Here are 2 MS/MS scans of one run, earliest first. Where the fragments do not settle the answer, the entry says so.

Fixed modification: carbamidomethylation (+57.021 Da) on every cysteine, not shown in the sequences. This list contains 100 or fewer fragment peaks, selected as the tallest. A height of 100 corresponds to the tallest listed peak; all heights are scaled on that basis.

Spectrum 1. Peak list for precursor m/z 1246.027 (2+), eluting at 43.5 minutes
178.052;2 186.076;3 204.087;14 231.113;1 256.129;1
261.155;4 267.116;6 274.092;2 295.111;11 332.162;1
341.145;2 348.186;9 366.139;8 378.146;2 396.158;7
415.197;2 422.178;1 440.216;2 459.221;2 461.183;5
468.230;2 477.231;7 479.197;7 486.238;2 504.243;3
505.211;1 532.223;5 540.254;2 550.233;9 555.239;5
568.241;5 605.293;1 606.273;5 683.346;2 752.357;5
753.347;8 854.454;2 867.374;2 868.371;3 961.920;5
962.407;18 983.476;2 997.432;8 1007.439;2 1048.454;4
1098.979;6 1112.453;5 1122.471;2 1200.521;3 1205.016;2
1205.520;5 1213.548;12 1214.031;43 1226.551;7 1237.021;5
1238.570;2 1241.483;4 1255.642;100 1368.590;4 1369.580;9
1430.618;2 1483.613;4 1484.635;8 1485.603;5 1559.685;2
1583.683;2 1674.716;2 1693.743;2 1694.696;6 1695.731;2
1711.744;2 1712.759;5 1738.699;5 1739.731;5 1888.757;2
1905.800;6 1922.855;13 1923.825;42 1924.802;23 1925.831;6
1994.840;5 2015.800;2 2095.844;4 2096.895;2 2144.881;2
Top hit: M[+15.9949]FTTAPDQVDKEDEDFQ[+0.9840]ESNK
ID confidence: firm, 98%
Monoisotopic mass: 2490.0380 Da
Bonds covered: 16 of 20
Precursor neutral mass: 2490.039 Da
Order not shown by the fragments: M1-F2, P6-D7, D13-E14, N20-K21
Explained peaks: b2-64 (231.11), y2 (261.16), a2 (267.12), b2 (295.11), b3-64 (332.16), int. PDQ (341.15), y3 (348.19), b3-18 (378.15), b3 (396.16), int. PDQV (440.22), y4-18 (459.22), y4 (477.23), b4-18 (479.20), b5-64 (504.24), b5-18 (550.23), int. PDQVD (555.24), b5 (568.24), y5 (606.27), y6 (753.35), y7 (868.37), y16(2+) (962.41), b9 (1007.44), y18(2+) (1048.45), y19(2+) (1098.98), y9 (1112.45), b10 (1122.47), p-64(2+) (1214.03), p-18(2+) (1237.02), y10 (1241.48), y11 (1369.58), b14-64 (1559.69), y13 (1583.68), b15-64 (1674.72), y14-18 (1693.74), y14-17 (1694.70), y14 (1711.74), b15 (1738.70), y16-18 (1905.80), y16 (1923.83), y17 (1994.84)

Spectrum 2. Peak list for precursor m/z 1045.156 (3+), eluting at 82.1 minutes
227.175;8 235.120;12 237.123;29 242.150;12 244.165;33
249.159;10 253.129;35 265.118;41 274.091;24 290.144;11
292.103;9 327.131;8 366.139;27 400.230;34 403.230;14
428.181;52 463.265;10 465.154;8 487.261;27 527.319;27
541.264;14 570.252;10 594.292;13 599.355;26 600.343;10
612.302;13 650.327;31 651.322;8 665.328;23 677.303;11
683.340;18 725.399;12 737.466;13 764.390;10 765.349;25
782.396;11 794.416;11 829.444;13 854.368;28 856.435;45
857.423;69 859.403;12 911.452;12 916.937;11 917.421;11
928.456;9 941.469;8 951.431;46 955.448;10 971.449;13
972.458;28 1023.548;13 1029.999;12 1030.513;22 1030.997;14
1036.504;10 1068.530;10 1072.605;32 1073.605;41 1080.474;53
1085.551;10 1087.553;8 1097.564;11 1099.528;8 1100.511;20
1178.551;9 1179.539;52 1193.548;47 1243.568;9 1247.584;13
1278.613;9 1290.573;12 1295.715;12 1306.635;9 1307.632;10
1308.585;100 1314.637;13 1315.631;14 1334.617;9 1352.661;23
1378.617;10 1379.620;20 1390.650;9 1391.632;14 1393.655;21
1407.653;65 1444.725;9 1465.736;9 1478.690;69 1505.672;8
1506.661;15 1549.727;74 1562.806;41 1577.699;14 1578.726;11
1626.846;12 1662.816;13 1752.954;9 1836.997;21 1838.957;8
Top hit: LQETSNWLLSQQQADGSFQ[+0.9840]DPCPVLDR
ID confidence: tentative, 40%
Precursor neutral mass: 3132.446 Da
Explained peaks: b2 (242.15), y2 (290.14), y3 (403.23), b5-18 (541.26), y5 (599.36), y7 (856.44), b7 (859.40), y16(2+) (917.42), b8-17 (955.45), y8 (971.45), b9-17 (1068.53), b9 (1085.55), y9 (1100.51), y10 (1247.58), y11 (1334.62), y12 (1391.63), y13 (1506.66), y14 (1577.70)

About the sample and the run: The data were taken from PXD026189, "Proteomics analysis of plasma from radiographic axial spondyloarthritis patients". The sample was sourced from Homo sapiens. Experimental condition: material: depleted plasma; treatment: adalimumab; clinical group: axial spondyloarthritis, non-responder. Proteolysis: trypsin. Acquired on Q Exactive HF.